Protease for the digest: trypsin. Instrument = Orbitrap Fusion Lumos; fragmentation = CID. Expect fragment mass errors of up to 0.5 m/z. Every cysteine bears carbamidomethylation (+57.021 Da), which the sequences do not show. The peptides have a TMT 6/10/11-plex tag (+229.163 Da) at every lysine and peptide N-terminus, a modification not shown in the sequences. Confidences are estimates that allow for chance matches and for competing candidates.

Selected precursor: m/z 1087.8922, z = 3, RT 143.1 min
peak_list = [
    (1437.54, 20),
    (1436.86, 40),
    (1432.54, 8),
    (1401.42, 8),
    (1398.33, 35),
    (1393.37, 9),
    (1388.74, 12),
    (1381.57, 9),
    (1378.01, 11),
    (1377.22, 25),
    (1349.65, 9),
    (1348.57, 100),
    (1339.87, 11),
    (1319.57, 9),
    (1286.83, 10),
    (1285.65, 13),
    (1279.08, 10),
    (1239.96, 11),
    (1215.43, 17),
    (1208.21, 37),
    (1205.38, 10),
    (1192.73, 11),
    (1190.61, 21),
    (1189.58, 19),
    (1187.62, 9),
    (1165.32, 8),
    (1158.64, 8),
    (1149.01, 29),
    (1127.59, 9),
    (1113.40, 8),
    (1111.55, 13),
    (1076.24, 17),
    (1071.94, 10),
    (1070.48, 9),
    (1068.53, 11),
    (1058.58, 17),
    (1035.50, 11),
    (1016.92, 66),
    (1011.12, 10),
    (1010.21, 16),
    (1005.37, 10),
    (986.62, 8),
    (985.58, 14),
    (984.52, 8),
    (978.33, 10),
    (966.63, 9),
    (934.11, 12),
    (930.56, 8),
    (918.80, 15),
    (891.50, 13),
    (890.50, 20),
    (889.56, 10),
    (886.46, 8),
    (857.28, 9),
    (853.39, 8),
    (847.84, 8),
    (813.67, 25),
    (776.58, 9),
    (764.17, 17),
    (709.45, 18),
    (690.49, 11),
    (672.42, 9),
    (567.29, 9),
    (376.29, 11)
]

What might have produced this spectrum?
LSEIPIEACHFVSLENLNLYQNCIR [very strong, 99%]

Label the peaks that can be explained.
853.39 is y6 | 966.63 is y7 | 1436.86 is y11 | 1190.61 is y19 2+ | 672.42 is b4 | 764.17 is b11 2+ | 813.67 is b12 2+ | 857.28 is b13 2+ | 978.33 is b15 2+ | 1035.50 is b16 2+ | 1149.01 is b18 2+ | 1205.38 is b19 2+ | 690.49 is y5 or b10 2+

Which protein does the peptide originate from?
DISP complex protein LRCH3 (LRCH3, Q96II8), residues 94 to 118.

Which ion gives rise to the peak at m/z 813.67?
What appears at m/z 813.67 is b12 2+, namely the first 12 residues (LSEIPIEACHFV), charge 2+.

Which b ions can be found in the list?
b4, b11, b12, b13, b15, b16, b18 and b19.

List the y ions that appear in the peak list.
y6, y7, y11 and y19.